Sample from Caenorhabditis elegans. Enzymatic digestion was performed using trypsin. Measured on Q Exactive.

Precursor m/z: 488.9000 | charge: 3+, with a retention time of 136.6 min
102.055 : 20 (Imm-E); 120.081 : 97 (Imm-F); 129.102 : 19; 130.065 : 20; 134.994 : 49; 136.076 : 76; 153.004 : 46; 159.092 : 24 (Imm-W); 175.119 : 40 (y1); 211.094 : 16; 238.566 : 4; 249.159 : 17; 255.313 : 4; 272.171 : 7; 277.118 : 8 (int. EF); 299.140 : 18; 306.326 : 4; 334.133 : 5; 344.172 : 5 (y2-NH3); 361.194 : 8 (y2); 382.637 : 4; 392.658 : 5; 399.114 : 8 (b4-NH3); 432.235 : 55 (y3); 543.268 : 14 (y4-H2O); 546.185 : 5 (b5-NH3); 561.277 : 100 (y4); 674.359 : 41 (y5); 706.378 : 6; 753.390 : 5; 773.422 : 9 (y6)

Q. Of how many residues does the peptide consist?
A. 12 amino acid residues.

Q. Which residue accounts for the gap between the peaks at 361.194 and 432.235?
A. The gap is 71.041, which matches alanine (A), residue mass 71.037.

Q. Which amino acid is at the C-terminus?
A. Arginine [R].

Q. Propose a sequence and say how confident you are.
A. DNGEFEVIEAWR (90%)

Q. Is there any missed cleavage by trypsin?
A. No, none.

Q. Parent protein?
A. Glutamate dehydrogenase (gdh-1, Q23621), residues 103 to 114.

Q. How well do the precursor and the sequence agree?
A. The calculated m/z is 488.8966, so the error is +6.9 ppm.

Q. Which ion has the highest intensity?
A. m/z 561.277 is assigned as y4, that is, the last 4 residues (EAWR), charge 1+.